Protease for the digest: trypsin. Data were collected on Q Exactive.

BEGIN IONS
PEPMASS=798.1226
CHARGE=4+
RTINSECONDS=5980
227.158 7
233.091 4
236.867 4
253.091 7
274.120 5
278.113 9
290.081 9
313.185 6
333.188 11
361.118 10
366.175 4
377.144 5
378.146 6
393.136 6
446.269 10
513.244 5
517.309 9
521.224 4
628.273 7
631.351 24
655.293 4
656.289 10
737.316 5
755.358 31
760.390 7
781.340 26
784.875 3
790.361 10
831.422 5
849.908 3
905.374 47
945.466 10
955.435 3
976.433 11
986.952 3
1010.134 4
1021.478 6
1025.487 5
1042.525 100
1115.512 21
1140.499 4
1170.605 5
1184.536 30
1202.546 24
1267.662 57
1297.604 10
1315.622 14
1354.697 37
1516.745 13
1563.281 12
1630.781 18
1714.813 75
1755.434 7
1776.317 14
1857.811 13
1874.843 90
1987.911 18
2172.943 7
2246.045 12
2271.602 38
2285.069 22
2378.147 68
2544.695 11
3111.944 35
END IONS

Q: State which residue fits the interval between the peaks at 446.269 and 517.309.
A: The difference is 71.040, which corresponds to alanine (A), residue mass 71.037.

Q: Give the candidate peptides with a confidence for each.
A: YNDFLHDPLSLC[+57.0215]EAC[+57.0215]SPKPNAENAISAR
Chance of being right: 99%

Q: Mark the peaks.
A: y3 = 333.188, y4 = 446.269, y5 = 517.309, y6 = 631.351, y7 = 760.390, y8 = 831.422, y9 = 945.466, y10 = 1042.525, y11 = 1170.605, y12 = 1267.662, y13 = 1354.697, y16 = 1714.813, y17 = 1874.843, y18 = 1987.911, y21 = 2285.069, b2 = 278.113, b3 = 393.136, b6 = 790.361, b7 = 905.374, b9 = 1115.512, b10 = 1202.546, b11 = 1315.622, y10-NH3 = 1025.487, y10-NH3²⁺ = 513.244, y15-NH3²⁺ = 784.875, y17-NH3 = 1857.811, b10-H2O = 1184.536, b11-H2O = 1297.604, internal-HD = 253.091, internal-LC[+57.0215] = 274.120, internal-C[+57.0215]E = 290.081, internal-SPK = 313.185, internal-C[+57.0215]EA = 361.118, internal-LHD = 366.175, internal-NDF = 377.144

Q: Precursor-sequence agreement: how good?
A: Calc. m/z 798.1237, error -1.3 ppm.

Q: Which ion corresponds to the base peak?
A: The signal at m/z 1042.525 corresponds to y10, namely the last 10 residues (PNAENAISAR), charge 1+.

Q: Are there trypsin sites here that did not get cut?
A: Zero.